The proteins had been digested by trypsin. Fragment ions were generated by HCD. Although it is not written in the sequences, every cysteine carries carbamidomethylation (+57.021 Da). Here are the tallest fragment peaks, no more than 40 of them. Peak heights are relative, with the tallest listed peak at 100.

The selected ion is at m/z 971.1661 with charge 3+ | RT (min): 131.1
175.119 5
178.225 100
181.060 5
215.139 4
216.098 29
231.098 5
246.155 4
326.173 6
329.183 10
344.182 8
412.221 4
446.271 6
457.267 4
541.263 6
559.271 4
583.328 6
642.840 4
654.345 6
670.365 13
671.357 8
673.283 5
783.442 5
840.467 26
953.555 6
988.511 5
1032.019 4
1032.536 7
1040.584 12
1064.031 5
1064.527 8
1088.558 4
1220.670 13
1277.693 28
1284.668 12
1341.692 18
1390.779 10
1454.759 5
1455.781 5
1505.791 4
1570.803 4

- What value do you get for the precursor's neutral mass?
  2910.476 Da, from (m/z − 1.00728) × 3.

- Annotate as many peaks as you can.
  y1+ (175.119); y2+ (246.155); y4+ (446.271); y5+ (583.328); y6+ (670.365); y7+ (783.442); y8+ (840.467); y9+ (953.555); y10+ (1040.584); y12+ (1284.668); y12++ (642.840); y13+ (1341.692); y13++ (671.357); y14+ (1454.759); y21++ (1064.031); b2+ (216.098); b3+ (329.183); b5+ (559.271); b15+ (1570.803); y12-CH4SO+ (1220.670); y13-CH4SO+ (1277.693); y14-CH4SO+ (1390.779); b4-H2O+ (412.221); b5-H2O+ (541.263); b6-H2O+ (654.345); LT internal (215.139); TE internal (231.098); LTE-H2O internal (326.173); LTE internal (344.182); LTEL internal (457.267); y21++ M+1 (1064.527)

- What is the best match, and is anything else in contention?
  SQLTELISGLGDQDLGPM[Oxidation]SLGLSHSLAR, probability 99%

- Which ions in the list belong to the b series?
  b2, b3, b5 and b15.